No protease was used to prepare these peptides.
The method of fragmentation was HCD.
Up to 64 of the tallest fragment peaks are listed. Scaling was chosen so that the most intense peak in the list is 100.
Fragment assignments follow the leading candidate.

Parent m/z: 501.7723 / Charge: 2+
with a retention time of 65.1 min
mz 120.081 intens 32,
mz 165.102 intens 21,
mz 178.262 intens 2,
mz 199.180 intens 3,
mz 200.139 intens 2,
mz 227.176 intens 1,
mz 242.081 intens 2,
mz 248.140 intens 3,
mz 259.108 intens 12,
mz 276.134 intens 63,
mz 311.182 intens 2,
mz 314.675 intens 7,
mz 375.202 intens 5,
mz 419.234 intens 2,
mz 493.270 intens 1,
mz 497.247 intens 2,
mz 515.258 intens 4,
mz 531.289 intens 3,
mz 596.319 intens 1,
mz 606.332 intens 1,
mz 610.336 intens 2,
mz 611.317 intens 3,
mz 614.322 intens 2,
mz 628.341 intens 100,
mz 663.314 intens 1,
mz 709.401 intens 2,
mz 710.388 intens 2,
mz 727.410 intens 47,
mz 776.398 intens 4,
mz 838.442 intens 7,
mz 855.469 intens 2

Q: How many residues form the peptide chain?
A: It contains 9 residues.

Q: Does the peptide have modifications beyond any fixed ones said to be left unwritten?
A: Negative.

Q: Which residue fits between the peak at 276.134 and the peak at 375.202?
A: The residue mass of valine (V) is 99.068, which matches the gap of 99.068.

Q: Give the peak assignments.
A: 531.29 y_5 | 628.34 y_6 +P | 314.68 y_6++ | 727.41 y_7 +V | 855.47 y_8 +Q | 276.13 b_2 +FQ | 375.20 b_3 +V | 610.34 y_6-H2O | 611.32 y_6-NH3 | 709.40 y_7-H2O | 710.39 y_7-NH3 | 838.44 y_8-NH3 | 419.23 y_8-H2O++ | 259.11 b_2-NH3 | 248.14 a_2 | 311.18 int. PGR | 497.25 int. PGRGE | 120.08 imm F

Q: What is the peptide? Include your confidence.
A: FQVPGRGEL (0.99)

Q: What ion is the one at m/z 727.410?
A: m/z 727.410, ion y_7, the last 7 residues (VPGRGEL), charge 1+.

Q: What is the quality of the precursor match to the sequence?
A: Theoretical m/z 501.7720; mass error +0.6 ppm.